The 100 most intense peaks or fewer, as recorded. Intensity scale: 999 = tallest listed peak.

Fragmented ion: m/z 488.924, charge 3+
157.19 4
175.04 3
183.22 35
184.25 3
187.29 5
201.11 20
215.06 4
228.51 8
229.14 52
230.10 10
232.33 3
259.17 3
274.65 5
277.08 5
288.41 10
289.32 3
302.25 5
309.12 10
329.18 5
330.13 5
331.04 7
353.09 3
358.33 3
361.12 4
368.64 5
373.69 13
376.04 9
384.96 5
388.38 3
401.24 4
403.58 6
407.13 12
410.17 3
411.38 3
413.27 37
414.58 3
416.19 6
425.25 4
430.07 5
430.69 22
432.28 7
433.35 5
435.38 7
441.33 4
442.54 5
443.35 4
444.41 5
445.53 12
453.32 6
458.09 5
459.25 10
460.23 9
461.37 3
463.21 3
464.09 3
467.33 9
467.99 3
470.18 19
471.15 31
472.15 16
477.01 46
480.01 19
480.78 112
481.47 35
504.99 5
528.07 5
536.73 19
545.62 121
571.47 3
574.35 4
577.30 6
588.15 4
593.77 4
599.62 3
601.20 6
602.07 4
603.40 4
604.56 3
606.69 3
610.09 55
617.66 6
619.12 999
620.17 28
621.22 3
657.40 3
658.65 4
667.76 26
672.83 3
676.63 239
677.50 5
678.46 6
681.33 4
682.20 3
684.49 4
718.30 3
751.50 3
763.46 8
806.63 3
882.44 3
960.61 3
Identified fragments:
229.14  b2
413.27  y11+++
430.69  y8++
480.78  y9++
545.62  y10++
619.12  y11++
676.63  y12++
Rank 1: LDFETLEGTKPSK
Conf.: 0.99
PTMs: none
Formula: C65H105N15O23
Theoretical neutral mass: 1463.7508 Da
Explained intensity: 68%
Cleavages seen: 5 of 12
Measured neutral mass: 1463.750 Da

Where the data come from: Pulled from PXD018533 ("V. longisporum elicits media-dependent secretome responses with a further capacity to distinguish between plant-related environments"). The origin of the sample is Verticillium longisporum. The peptides result from digestion with trypsin. Spectra were recorded on LTQ Orbitrap Velos using CID fragmentation. Expect fragment mass errors of up to 0.5 m/z.